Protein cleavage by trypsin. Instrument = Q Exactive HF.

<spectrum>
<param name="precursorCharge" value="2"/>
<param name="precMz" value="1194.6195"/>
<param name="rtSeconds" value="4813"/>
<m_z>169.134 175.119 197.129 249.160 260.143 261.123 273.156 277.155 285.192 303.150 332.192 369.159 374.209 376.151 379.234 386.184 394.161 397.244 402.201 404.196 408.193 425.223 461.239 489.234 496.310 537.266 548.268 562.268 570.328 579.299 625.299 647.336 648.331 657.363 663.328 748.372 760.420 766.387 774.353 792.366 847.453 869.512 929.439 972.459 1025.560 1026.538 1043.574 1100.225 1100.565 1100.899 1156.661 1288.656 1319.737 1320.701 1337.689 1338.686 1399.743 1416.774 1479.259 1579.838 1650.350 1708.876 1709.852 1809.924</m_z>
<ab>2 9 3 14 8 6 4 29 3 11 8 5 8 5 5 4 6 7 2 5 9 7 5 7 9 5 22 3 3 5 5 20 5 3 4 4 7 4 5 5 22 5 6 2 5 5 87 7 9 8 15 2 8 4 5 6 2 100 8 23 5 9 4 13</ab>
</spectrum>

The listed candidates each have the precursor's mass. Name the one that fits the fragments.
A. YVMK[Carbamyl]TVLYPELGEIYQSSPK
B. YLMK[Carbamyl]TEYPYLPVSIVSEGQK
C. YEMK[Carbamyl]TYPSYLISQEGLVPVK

(B)

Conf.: 0.90
Marked peaks: 332.19 (y3 +GQK), 461.24 (y4 +E), 548.27 (y5 +S), 647.34 (y6 +V), 760.42 (y7 +I), 847.45 (y8 +S), 1043.57 (y10 +PV), 1156.66 (y11 +L), 1319.74 (y12 +Y), 1416.77 (y13 +P), 1579.84 (y14 +Y), 1708.88 (y15 +E), 1809.92 (y16 +T), 277.16 (b2 +YL), 408.19 (b3 +M), 579.30 (b4 +K[Carbamyl]), 972.46 (b7 +TEY), 1025.56 (y10-H2O), 1026.54 (y10-NH3), 570.33 (y11-NH3++), 1399.74 (y13-NH3), 562.27 (b4-NH3), 792.37 (b6-NH3), 249.16 (a2), 169.13 (PV-CO internal), 197.13 (PV internal), 261.12 (YP internal), 273.16 (K[Carbamyl]T internal), 303.15 (MK[Carbamyl] internal), 374.21 (PYL internal), 376.15 (TEY-H2O internal), 386.18 (MK[Carbamyl]T-H2O internal), 394.16 (TEY internal), 397.24 (LPVS internal), 402.20 (K[Carbamyl]TE internal), 404.20 (MK[Carbamyl]T internal), 496.31 (PVSIV internal), 657.36 (PYLPVS internal)